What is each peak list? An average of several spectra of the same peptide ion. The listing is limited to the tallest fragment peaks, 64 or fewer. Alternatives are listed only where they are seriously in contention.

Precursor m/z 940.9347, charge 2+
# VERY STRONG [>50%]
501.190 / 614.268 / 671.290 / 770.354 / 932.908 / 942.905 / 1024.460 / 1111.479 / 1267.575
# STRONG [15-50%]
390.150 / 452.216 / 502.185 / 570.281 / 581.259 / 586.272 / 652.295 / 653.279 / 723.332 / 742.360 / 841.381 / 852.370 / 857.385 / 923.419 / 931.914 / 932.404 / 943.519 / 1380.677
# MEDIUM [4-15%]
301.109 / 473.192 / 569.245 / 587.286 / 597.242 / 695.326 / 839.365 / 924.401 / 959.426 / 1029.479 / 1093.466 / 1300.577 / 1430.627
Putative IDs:
* AEDGQIGVSTAEAAEYNR, 99%
Molecular formula: C77H121N23O32; Matched intensity: 82%; Backbone bonds with an ion: 11 of 17
Labelled peaks:
301.109,int(DGQ)
452.216,y3+
473.192,a5+
501.190,b5+
502.185,b5+ isotope
581.259,y4+
586.272,a6+
587.286,a6+ isotope
597.242,b6-NH3+
614.268,b6+
652.295,y5+
653.279,b7-H2O+
671.290,b7+
723.332,y6+
742.360,a8+
770.354,b8+
839.365,b9-H2O+
852.370,y7+
857.385,b9+
923.419,y8+
931.914,precursor-H2O++
932.404,precursor-NH3++
932.908,precursor-NH3++ isotope
1024.460,y9+
1029.479,b11+
1093.466,y10-H2O+
1111.479,y10+
1267.575,y12+
1300.577,b14+
1380.677,y13+

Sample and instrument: Taxon: Zea mays. The fragmentation method was CID.